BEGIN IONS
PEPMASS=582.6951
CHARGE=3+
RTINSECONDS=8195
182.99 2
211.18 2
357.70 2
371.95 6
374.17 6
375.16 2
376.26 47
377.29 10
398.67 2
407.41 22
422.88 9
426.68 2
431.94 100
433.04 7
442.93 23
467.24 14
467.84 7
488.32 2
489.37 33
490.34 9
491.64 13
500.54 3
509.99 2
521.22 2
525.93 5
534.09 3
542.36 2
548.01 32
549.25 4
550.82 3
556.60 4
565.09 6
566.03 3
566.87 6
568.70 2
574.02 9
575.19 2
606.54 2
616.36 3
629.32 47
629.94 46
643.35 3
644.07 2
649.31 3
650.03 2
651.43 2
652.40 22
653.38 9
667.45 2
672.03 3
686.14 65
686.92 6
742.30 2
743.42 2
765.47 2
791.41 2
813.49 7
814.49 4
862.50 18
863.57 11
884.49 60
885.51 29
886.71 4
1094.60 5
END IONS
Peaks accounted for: 376.26 [y1], 377.29 [y1 isotope], 407.41 [b5++], 422.88 [y5-H2O++], 431.94 [y5++], 442.93 [b6++], 467.24 [y6++], 489.37 [y2], 490.34 [y2 isotope], 491.64 [b7++], 548.01 [b8++], 629.32 [b9++], 643.35 [b3], 652.40 [y3], 653.38 [y3 isotope], 686.14 [b10++], 742.30 [b4], 765.47 [y4], 813.49 [b5], 814.49 [b5 isotope], 862.50 [y5], 863.57 [y5 isotope], 884.49 [b6], 885.51 [b6 isotope], 1094.60 [b8]
ID: [+229.1629]-LWNVAAPLYLK[+229.1629] 99%
Mods: a TMT 6/10/11-plex tag on the N-terminus and a TMT 6/10/11-plex tag on K11
Error: -0.6 ppm
Matched intensity: 78%
Bonds covered: 8 of 10
Source protein: Integrator complex subunit 4 (INTS4, Q96HW7)
Position in protein: 678-688
Protein's organism: Homo sapiens
Order taken from the database: L1-N3

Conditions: The origin of the sample is Homo sapiens. Digested with trypsin. Instrument = Orbitrap Fusion Lumos; fragmentation = CID. The fragment scans are low resolution (about ±0.5 m/z).